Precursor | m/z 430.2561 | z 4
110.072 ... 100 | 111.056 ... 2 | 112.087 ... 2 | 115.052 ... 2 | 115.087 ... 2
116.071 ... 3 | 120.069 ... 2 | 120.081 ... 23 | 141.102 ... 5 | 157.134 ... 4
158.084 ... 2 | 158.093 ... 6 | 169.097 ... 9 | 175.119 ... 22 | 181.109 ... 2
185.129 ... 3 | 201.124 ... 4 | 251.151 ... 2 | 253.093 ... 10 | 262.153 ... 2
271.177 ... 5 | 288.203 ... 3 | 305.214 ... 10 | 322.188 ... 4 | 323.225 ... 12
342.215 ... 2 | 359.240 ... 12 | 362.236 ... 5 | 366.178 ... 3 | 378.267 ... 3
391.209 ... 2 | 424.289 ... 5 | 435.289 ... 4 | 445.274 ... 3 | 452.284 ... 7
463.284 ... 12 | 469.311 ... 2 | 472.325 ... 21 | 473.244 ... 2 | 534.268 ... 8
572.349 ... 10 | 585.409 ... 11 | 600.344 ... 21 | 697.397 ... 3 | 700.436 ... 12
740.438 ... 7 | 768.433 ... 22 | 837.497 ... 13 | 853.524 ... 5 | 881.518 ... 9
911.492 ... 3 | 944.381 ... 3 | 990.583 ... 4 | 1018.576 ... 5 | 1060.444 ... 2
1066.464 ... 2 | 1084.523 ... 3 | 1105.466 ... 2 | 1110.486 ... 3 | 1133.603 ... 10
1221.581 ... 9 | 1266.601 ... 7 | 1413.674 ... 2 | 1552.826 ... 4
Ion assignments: y1 +R 175.12, y2 +L 288.20, y3 +A 359.24, y4 +L 472.33, y5 +I 585.41, y6 +D 700.44, y7 +H 837.50, b1 +[TMTpro]-G 362.24, b2 +T 463.28, b3 +H 600.34, b4 +P 697.40, b5 +A 768.43, b6 +I 881.52, b7 +H 1018.58, b8 +D 1133.60, y1-17 158.09, y2-17 271.18, y3-17 342.22, b2-18 445.27, a2 435.29, a3 572.35, a5 740.44, a6 853.52, a7 990.58, int. PA-28 141.10, int. AI-28 157.13, int. PA 169.10, int. AI 185.13, int. IH 251.15, int. HD 253.09, int. AIH 322.19, int. IHD 366.18, int. PAIHD 534.27, imm. H 110.07, imm. R-17 112.09, tag ion 305.21
Candidate sequences:
- [TMTpro]-GTHPAIHDILALR | 0.99
Modified residues: a TMTpro tag on the N-terminus | Elemental formula: C71[13C]7H129N21[15N]2O20 | Mass error: -0.4 ppm | Intensity explained: 77% | Residues the ladder does not order: none

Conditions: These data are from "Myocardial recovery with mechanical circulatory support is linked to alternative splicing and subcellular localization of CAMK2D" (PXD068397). Biological source: Homo sapiens. The enzyme used for digestion was trypsin. Mass spectrometer used: Q Exactive HF-X. The software merged each recognised isotope cluster into one peak at charge 1.